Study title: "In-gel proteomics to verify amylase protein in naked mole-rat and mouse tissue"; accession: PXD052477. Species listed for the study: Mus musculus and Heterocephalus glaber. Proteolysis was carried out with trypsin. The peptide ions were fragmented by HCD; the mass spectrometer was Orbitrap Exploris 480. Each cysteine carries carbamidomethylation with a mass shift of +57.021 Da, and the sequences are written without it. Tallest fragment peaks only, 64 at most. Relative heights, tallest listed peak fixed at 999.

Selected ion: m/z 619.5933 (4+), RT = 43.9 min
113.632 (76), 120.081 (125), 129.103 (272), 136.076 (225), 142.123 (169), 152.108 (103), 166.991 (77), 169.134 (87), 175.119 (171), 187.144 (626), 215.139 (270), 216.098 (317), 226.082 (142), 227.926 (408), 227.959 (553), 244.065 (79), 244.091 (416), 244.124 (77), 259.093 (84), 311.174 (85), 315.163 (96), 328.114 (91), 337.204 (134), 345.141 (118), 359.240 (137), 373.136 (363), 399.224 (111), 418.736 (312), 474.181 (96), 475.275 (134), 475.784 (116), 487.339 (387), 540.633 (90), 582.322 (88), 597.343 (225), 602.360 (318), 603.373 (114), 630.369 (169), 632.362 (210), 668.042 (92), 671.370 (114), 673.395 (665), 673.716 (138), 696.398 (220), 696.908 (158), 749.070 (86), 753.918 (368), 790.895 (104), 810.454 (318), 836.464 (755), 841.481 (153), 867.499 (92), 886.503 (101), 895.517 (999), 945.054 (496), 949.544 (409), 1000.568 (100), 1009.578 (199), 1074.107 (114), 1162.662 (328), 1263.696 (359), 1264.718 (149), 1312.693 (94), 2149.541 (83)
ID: LTNEEVGLLDKTGGVLYADKALR
Posterior probability: 99%
PTMs: none; Calculated mass: 2474.3381 Da; Precursor error: +2.4 ppm; Matched intensity: 74%; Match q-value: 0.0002; Protein match: Peroxisomal sarcosine oxidase (Pipox, G5BVJ3); Location: 133-155; Protein's organism: Heterocephalus glaber
Fragment assignments:
imm. Y	136.076
y1	175.119
a2	187.144
b2	215.139
internal TN	216.098
internal NE-H2O	226.082
internal NE	244.091
internal EE	259.093
b3-H2O	311.174
y6++	337.204
internal TNE	345.141
y3	359.240
internal NEE	373.136
internal EVGL	399.224
y7++	418.736
internal TNEE	474.181
y8++	475.275
y4	487.339
y15+++	540.633
y17+++	597.343
y5	602.360
y18+++	630.369
y12++	632.362
y6	673.395
y13++	696.398
y14++	753.918
y15++	810.454
y7	836.464
y17-H2O++	886.503
y17++	895.517
y18++	945.054
y8	949.544
y19-H2O++	1000.568
y19++	1009.578
y20++	1074.107
y11	1162.662
y12	1263.696